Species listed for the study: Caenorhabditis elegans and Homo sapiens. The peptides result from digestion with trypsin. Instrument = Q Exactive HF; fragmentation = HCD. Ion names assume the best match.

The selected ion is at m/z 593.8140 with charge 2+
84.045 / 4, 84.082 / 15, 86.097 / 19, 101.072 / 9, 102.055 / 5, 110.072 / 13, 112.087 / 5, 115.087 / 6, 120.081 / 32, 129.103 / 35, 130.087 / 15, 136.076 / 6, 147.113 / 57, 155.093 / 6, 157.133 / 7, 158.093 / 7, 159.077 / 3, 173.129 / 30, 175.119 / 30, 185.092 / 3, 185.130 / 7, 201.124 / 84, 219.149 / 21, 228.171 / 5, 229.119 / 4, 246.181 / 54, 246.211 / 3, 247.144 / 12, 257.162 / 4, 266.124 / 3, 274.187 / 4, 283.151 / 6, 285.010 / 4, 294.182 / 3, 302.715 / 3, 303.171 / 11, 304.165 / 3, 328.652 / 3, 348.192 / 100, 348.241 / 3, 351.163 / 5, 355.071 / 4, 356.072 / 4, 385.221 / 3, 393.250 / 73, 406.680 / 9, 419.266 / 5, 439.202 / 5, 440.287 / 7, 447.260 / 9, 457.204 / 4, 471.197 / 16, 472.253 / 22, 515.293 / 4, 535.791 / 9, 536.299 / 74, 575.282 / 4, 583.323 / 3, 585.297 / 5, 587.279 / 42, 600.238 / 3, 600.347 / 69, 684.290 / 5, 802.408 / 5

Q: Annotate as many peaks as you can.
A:
a2	201.124
y9^2	536.299
y5	600.347
b5	587.279
y1	175.119
b4	472.253
imm(L/I)	86.097
imm(Q)	101.072
y1-17	158.093
parent-17^2	585.297
y7	802.408
imm(R-17)	112.087
imm(Q-17)	84.045
b2	229.119
y2-17	257.162
y2	274.187
b3	385.221
y5-17	583.323

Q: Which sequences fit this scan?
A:
#1 DLRSDPQTVR (confident)